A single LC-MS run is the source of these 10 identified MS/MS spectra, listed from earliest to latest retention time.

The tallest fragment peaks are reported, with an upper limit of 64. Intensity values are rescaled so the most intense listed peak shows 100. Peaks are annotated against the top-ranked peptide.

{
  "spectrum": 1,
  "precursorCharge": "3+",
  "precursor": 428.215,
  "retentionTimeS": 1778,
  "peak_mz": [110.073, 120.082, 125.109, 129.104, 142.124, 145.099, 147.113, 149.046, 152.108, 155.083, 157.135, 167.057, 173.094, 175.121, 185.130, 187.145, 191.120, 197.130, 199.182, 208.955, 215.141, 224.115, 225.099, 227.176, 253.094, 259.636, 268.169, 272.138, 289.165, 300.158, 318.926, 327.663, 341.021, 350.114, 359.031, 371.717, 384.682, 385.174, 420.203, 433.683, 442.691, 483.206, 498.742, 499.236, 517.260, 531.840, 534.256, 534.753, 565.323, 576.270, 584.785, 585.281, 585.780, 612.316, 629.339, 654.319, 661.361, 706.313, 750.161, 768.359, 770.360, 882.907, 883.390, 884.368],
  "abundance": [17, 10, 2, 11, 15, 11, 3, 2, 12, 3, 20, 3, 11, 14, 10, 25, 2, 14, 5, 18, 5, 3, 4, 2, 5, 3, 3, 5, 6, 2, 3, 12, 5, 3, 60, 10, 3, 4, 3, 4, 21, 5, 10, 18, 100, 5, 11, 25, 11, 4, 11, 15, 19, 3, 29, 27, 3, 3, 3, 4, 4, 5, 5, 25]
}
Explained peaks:
175.121,y1 +R
289.165,y2 +N
420.203,y3 +M
517.260,y4 +P
654.319,y5 +H
327.663,y5++
385.174,y6++ +N(deam)
884.368,y7 +D
442.691,y7++
499.236,y8++ +I
534.753,y9++ +A
585.281,y10++ +T
215.141,b2 +LT
272.138,y2-NH3
433.683,y7-H2O++
576.270,y10-H2O++
197.130,b2-H2O
268.169,b3-H2O
187.145,a2
145.099,internal TA-CO
155.083,internal TA-H2O
157.135,internal AI-CO
173.094,internal TA
185.130,internal AI
225.099,internal N(deam)H-CO
253.094,internal N(deam)H
300.158,internal AID
110.073,imm H
585.780,y10++ isotope
Proposed peptides:
#1 LTAIDN(deam)HPMNR (confident, 99%)
Modified residues: deamidation on N6
Theoretical neutral mass: 1281.6136 Da
From protein: Apoptosis facilitator Bcl-2-like protein 14 (BCL2L14, Q9BZR8)
Taxon: Homo sapiens

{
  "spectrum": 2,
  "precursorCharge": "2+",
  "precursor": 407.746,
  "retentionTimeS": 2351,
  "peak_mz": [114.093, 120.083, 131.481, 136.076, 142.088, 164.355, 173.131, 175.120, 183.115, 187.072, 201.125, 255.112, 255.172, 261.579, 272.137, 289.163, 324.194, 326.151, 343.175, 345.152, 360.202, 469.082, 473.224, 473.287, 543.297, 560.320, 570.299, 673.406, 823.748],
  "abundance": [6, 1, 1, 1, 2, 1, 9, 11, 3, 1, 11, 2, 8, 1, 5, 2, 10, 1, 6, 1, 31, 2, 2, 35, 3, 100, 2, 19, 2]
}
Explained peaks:
175.120,y1 +R
289.163,y2 +N
360.202,y3 +A
473.287,y4 +I
560.320,y5 +S
673.406,y6 +I
142.088,b1 +(ac)-V
255.172,b2 +I
272.137,y2-NH3
343.175,y3-NH3
543.297,y5-NH3
324.194,b3-H2O
114.093,a1
173.131,internal IS-CO
183.115,internal IS-H2O
201.125,internal IS
Proposed peptides:
#1 (ac)-VISIANR (confident, 99%)
Modified residues: acetylation on the N-terminus
Theoretical neutral mass: 813.4709 Da
From protein: Apoptosis facilitator Bcl-2-like protein 14 (BCL2L14, Q9BZR8)
Taxon: Homo sapiens

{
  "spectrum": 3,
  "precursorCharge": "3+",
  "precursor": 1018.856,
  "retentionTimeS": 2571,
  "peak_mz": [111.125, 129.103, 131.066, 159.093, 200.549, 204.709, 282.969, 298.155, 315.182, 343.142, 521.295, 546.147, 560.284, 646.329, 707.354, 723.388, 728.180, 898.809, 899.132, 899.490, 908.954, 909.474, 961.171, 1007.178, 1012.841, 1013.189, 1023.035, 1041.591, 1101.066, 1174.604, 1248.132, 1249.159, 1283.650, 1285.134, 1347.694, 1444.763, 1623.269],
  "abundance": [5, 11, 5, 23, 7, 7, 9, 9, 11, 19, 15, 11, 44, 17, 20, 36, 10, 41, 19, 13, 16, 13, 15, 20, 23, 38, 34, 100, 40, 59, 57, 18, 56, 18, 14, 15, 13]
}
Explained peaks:
646.329,y6
1041.591,y10
521.295,y10++
1444.763,y14
908.954,y17++ +KED
1023.035,y19++ +VE
1101.066,y21++ +GV
1174.604,y22++ +F
1248.132,y23++ +F
1283.650,y24++ +A
1347.694,y25++ +K
898.809,y25+++
560.284,b5
707.354,b6 +F
343.142,b3-H2O
1012.841,prec-H2O+++
1013.189,prec-NH3+++
315.182,internal WK
159.093,imm W
Proposed peptides:
#1 SSWKAFFGVVEKEDSQSTPAKVSAQGQR (fairly confident, 90%)
Modified residues: none
Theoretical neutral mass: 3053.5207 Da
From protein: Apoptosis facilitator Bcl-2-like protein 14 (BCL2L14, Q9BZR8)
Taxon: Homo sapiens

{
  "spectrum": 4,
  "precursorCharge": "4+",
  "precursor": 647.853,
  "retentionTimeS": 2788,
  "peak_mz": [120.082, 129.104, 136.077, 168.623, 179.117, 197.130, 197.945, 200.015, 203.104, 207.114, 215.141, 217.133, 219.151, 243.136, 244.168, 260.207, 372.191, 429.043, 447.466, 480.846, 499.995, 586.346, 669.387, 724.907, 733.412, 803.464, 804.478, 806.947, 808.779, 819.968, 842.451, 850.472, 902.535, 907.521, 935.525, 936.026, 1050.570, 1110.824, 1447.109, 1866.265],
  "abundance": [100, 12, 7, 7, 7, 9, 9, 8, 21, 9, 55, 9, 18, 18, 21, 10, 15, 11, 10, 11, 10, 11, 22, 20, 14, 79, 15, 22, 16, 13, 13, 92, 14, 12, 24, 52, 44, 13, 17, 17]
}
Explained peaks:
803.464,y8
902.535,y9 +V
669.387,y13++
733.412,y14++ +Q
806.947,y15++ +F
850.472,y16++ +S
935.525,y18++ +GL
1050.570,y20++ +TE
243.136,b2 +EI
129.104,y1-H2O
724.907,y14-NH3++
372.191,b3-H2O
215.141,a2
197.130,internal VP
120.082,imm F
936.026,y18++ isotope
Proposed peptides:
#1 EIFVTEGLSFQLQGHVPVASSSKK (fairly confident, 90%)
Modified residues: none
Theoretical neutral mass: 2587.3646 Da
From protein: Apoptosis facilitator Bcl-2-like protein 14 (BCL2L14, Q9BZR8)
Taxon: Homo sapiens

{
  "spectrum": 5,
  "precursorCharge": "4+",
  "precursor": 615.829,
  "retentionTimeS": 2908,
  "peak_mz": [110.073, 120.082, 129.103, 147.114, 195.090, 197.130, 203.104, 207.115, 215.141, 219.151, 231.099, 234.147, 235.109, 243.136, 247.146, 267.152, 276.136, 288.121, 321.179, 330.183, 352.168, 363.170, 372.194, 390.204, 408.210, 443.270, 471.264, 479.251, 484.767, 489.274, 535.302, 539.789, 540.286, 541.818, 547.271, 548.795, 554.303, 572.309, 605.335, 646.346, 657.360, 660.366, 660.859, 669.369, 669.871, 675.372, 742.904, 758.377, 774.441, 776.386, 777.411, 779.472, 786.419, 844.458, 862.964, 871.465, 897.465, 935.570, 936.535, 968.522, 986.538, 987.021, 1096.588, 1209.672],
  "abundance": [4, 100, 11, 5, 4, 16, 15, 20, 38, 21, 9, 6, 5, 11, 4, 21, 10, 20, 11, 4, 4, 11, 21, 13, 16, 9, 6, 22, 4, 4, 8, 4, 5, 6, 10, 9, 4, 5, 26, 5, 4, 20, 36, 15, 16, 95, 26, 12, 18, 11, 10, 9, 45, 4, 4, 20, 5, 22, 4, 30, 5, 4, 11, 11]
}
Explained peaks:
147.114,y1 +K
234.147,y2 +S
321.179,y3 +S
408.210,y4 +S
479.251,y5 +A
675.372,y7 +PV
774.441,y8 +V
968.522,y10 +GH
484.767,y10++
1096.588,y11 +Q
548.795,y11++
1209.672,y12 +L
605.335,y12++
669.369,y13++ +Q
742.904,y14++ +F
786.419,y15++ +S
871.465,y17++ +GL
243.136,b2 +EI
390.204,b3 +F
489.274,b4 +V
776.386,b7 +TEG
129.103,y1-H2O
657.360,y7-H2O
539.789,y11-H2O++
540.286,y11-NH3++
660.366,y13-H2O++
660.859,y13-NH3++
777.411,y15-H2O++
862.964,y17-NH3++
372.194,b3-H2O
471.264,b4-H2O
572.309,b5-H2O
758.377,b7-H2O
215.141,a2
195.090,internal GH
197.130,internal VP
203.104,internal TE-CO
207.115,internal SF-CO
219.151,internal FV-CO
231.099,internal TE
235.109,internal SF
247.146,internal FV
276.136,internal FQ
288.121,internal TEG
363.170,internal SFQ
110.073,imm H
120.082,imm F
669.871,y13++ isotope
Proposed peptides:
#1 EIFVTEGLSFQLQGHVPVASSSK (confident, 99%)
Modified residues: none
Theoretical neutral mass: 2459.2696 Da
From protein: Apoptosis facilitator Bcl-2-like protein 14 (BCL2L14, Q9BZR8)
Taxon: Homo sapiens

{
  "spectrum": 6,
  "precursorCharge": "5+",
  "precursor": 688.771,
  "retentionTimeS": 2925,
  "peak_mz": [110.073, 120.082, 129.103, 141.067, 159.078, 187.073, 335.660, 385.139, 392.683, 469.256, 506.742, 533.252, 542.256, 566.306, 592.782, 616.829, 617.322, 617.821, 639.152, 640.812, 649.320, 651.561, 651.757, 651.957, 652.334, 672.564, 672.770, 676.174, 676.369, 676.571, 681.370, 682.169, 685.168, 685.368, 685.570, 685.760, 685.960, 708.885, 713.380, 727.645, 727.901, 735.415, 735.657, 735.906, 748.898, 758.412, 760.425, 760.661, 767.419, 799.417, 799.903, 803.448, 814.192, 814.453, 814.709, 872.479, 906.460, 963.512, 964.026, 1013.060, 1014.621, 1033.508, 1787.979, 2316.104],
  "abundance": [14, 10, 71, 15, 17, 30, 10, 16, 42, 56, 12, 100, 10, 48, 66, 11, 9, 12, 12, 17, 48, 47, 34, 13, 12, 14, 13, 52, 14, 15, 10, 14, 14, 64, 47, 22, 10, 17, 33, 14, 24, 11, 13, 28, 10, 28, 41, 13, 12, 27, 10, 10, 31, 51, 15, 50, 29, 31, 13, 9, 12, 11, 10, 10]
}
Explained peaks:
533.252,y4
335.660,y5++ +H
392.683,y6++ +N
506.742,y8++ +ID
542.256,y9++ +A
592.782,y10++ +T
649.320,y11++ +L
713.380,y12++ +K
748.898,y13++ +A
799.417,y14++ +T
566.306,y15+++ +V
906.460,y16++ +D
760.425,y21+++
651.561,y30^5
187.073,b2 +GE
1033.508,b10
616.829,b12++ +KA
652.334,b13++ +A
708.885,b14++ +L
758.412,b15++ +V
872.479,b17++ +ID
469.256,y4-CH4SO
617.322,y11-CH4SO++
640.812,y11-NH3++
681.370,y12-CH4SO++
767.419,y14-CH4SO++
385.139,b4-H2O
963.512,b19-H2O++
964.026,b19-NH3++
159.078,a2
685.168,prec-H2O^5
685.368,prec-NH3^5
110.073,imm H
120.082,imm F
617.821,y11-CH4SO++ isotope
651.757,y30^5 isotope
651.957,y30^5 2nd isotope
685.570,prec-NH3^5 isotope
Proposed peptides:
#1 GESEVKAQGFKAALVIDVTAKLTAIDNHPM(ox)NR (confident, 99%)
Modified residues: oxidation on M30
Theoretical neutral mass: 3438.7929 Da
From protein: Apoptosis facilitator Bcl-2-like protein 14 (BCL2L14, Q9BZR8)
Taxon: Homo sapiens

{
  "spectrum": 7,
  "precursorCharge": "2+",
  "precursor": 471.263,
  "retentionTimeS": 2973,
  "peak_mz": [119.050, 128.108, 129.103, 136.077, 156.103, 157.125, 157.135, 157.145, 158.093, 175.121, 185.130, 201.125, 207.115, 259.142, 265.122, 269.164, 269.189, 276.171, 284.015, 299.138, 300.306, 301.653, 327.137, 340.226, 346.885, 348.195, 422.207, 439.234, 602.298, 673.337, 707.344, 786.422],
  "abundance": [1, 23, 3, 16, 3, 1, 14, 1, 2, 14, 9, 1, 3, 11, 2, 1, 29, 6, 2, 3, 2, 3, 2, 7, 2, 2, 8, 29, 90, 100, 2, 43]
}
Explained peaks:
175.121,y1 +R
276.171,y2 +T
439.234,y3 +Y
602.298,y4 +Y
301.653,y4++
673.337,y5 +A
786.422,y6 +L
156.103,b1 +(ac)-I
269.189,b2 +L
340.226,b3 +A
158.093,y1-NH3
259.142,y2-NH3
422.207,y3-NH3
128.108,a1
157.135,internal LA-CO
185.130,internal LA
265.122,internal YT
327.137,internal YY
348.195,internal LAY
136.077,imm Y
Proposed peptides:
#1 (ac)-ILAYYTR (confident, 99%)
Modified residues: acetylation on the N-terminus
Theoretical neutral mass: 940.5018 Da
From protein: Apoptosis facilitator Bcl-2-like protein 14 (BCL2L14, Q9BZR8)
Taxon: Homo sapiens

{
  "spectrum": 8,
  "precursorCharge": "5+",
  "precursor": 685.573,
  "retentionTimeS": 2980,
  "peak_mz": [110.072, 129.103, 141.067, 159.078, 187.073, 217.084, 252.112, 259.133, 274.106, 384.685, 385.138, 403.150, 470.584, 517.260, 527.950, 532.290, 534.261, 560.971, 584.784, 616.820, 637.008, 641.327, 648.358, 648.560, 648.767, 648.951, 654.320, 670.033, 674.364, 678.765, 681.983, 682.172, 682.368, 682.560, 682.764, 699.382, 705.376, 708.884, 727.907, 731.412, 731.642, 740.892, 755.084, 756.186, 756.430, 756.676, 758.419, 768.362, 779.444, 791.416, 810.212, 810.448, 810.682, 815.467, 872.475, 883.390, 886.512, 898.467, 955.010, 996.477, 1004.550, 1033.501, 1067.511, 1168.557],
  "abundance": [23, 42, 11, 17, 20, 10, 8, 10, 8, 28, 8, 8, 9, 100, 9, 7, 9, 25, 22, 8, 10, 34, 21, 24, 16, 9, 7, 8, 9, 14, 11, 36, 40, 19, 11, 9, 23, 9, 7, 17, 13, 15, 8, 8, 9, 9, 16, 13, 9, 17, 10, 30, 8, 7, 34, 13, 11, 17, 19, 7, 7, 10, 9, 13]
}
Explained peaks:
517.260,y4
259.133,y4++
654.320,y5 +H
768.362,y6 +N
384.685,y6++
883.390,y7 +D
996.477,y8 +I
1067.511,y9 +A
534.261,y9++
1168.557,y10 +T
584.784,y10++
641.327,y11++ +L
705.376,y12++ +K
470.584,y12+++
740.892,y13++ +A
791.416,y14++ +T
527.950,y14+++
560.971,y15+++ +V
898.467,y16++ +D
955.010,y17++ +I
637.008,y17+++
1004.550,y18++ +V
670.033,y18+++
731.412,y20+++ +AL
755.084,y21+++ +A
648.358,y30^5
187.073,b2 +GE
274.106,b3 +S
403.150,b4 +E
1033.501,b10
616.820,b12++ +KA
708.884,b14++ +AL
758.419,b15++ +V
872.475,b17++ +ID
385.138,b4-H2O
159.078,a2
682.172,prec-NH3^5
217.084,internal ES
252.112,internal NH
110.072,imm H
648.560,y30^5 isotope
682.368,prec-NH3^5 isotope
Proposed peptides:
#1 GESEVKAQGFKAALVIDVTAKLTAIDNHPMNR (confident, 99%)
Modified residues: none
Theoretical neutral mass: 3422.7980 Da
From protein: Apoptosis facilitator Bcl-2-like protein 14 (BCL2L14, Q9BZR8)
Taxon: Homo sapiens

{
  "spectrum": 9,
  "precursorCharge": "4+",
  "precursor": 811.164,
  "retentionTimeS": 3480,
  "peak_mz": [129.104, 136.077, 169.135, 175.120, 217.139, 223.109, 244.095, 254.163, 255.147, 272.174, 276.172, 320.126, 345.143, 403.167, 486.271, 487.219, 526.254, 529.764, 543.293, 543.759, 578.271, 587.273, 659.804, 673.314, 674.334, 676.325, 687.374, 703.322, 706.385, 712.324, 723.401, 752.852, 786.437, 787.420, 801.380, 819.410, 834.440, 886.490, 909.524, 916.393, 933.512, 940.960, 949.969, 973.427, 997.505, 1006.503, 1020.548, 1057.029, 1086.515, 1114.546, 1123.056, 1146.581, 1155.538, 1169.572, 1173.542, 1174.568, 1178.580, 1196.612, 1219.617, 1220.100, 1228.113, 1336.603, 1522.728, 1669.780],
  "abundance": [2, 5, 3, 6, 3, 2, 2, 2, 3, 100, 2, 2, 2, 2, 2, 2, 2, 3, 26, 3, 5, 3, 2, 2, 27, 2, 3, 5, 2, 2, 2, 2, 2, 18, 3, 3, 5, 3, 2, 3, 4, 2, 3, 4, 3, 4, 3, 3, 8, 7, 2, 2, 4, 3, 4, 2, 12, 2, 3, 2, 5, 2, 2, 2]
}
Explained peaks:
175.120,y1 +R
272.174,y2 +P
486.271,y4 +VD
543.293,y5 +G
674.334,y6 +M
787.420,y7 +L
886.490,y8 +V
526.254,b5
673.314,b6 +F
801.380,b7 +Q
916.393,b8 +D
973.427,b9 +G
487.219,b9++
1086.515,b10 +L
543.759,b10++
1173.542,b11 +S
587.273,b11++
1336.603,b12 +Y
712.324,b13++ +S
1522.728,b14 +V
1669.780,b15 +F
949.969,b17++ +KT
1006.503,b18++ +I
1057.029,b19++ +T
1114.546,b20++ +D
1178.580,b21++ +Q
1228.113,b22++ +V
254.163,y2-H2O
255.147,y2-NH3
1155.538,b11-H2O
578.271,b11-H2O++
659.804,b12-H2O++
703.322,b13-H2O++
752.852,b14-H2O++
940.960,b17-H2O++
1169.572,b21-H2O++
244.095,internal QD
276.172,internal FK
345.143,internal TDQ
403.167,internal MGVD
136.077,imm Y
Proposed peptides:
#1 ALM(ox)GHFQDGLSYSVFKTITDQVLMGVDPR (confident, 99%)
Modified residues: oxidation on M3
Theoretical neutral mass: 3240.5948 Da
From protein: Apoptosis facilitator Bcl-2-like protein 14 (BCL2L14, Q9BZR8)
Taxon: Homo sapiens

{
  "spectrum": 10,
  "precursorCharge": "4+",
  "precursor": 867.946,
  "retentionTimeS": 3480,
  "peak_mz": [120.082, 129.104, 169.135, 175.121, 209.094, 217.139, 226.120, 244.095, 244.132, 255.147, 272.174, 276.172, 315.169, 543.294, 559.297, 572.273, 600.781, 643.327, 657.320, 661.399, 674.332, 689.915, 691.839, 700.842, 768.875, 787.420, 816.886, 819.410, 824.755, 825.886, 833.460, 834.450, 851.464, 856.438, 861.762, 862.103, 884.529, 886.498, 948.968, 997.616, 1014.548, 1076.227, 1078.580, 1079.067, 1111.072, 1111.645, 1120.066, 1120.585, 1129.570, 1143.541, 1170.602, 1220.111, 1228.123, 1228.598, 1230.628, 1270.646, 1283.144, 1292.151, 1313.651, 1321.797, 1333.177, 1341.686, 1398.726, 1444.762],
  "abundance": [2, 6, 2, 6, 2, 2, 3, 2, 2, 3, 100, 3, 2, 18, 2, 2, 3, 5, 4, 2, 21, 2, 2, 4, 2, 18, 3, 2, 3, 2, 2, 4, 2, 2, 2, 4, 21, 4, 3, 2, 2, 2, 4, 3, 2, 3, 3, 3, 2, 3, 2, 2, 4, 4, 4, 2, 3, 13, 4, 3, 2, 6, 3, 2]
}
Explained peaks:
175.121,y1 +R
272.174,y2 +P
543.294,y5 +GVD
674.332,y6 +M
787.420,y7 +L
886.498,y8 +V
1014.548,y9 +Q
1129.570,y10 +D
1230.628,y11 +T
1444.762,y13 +TI
1078.580,y19++
244.132,b2 +DK
315.169,b3 +A
559.297,b5 +LM
1143.541,b10
572.273,b10++
600.781,b11++ +G
1313.651,b12 +L
657.320,b12++
700.842,b13++ +S
825.886,b15++ +YS
948.968,b17++ +VF
1120.066,b20++ +KTI
1170.602,b21++ +T
1228.123,b22++ +D
1292.151,b23++ +Q
861.762,b23+++
1341.686,b24++ +V
255.147,y2-NH3
851.464,y15-H2O++
226.120,b2-H2O
691.839,b13-H2O++
816.886,b15-H2O++
1111.072,b20-H2O++
1283.144,b23-H2O++
1333.177,b24-NH3++
244.095,internal QD
276.172,internal FK
120.082,imm F
862.103,b23+++ isotope
Proposed peptides:
#1 DKALMGHFQDGLSYSVFKTITDQVLMGVDPR (confident, 98%)
Modified residues: none
Theoretical neutral mass: 3467.7217 Da
From protein: Apoptosis facilitator Bcl-2-like protein 14 (BCL2L14, Q9BZR8)
Taxon: Homo sapiens

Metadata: organism=Homo sapiens. Peptides were generated by digestion with trypsin. For these spectra the fragmentation method was HCD.